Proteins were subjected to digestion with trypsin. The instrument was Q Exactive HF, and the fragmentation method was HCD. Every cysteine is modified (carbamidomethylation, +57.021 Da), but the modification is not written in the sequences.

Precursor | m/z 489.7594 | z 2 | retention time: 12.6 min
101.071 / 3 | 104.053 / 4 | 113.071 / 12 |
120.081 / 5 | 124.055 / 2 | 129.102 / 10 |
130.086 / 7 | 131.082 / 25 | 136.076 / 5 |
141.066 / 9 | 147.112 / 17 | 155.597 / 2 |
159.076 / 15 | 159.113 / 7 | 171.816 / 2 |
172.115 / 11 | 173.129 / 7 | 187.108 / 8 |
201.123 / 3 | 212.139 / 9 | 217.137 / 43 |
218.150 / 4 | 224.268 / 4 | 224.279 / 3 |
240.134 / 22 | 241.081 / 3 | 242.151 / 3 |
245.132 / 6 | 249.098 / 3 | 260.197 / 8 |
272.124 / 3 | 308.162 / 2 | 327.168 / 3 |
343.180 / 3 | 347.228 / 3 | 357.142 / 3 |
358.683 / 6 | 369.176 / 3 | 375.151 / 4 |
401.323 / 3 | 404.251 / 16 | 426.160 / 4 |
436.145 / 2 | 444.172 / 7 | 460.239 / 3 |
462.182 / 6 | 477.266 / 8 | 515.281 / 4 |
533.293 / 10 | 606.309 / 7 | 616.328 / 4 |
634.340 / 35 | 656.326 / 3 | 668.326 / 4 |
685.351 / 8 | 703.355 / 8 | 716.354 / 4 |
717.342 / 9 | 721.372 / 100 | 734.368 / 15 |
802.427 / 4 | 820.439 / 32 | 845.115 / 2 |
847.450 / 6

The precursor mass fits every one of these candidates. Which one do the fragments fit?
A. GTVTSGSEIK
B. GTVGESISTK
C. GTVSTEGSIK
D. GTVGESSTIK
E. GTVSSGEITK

(C)
b and y ions that find a matching peak: 6 for A, 4 for B, 9 for C, 5 for D and 5 for E.

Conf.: 99%
Annotated peaks:
ion	m/z
y7	721.37
y6	634.34
y8	820.44
a2	131.08
b3-H2O	240.13
y1	147.11
y4	404.25
b2	159.08
y1-H2O	129.10
y5	533.29
b2-H2O	141.07
int VS	187.11
y7-H2O	703.36
y2	260.20
int VS-CO	159.11
int TV-CO	173.13
y1-NH3	130.09
y6-H2O	616.33
y5-H2O	515.28
y8-H2O	802.43
int STEG	375.15
y3	347.23
b4-H2O	327.17
int TV	201.12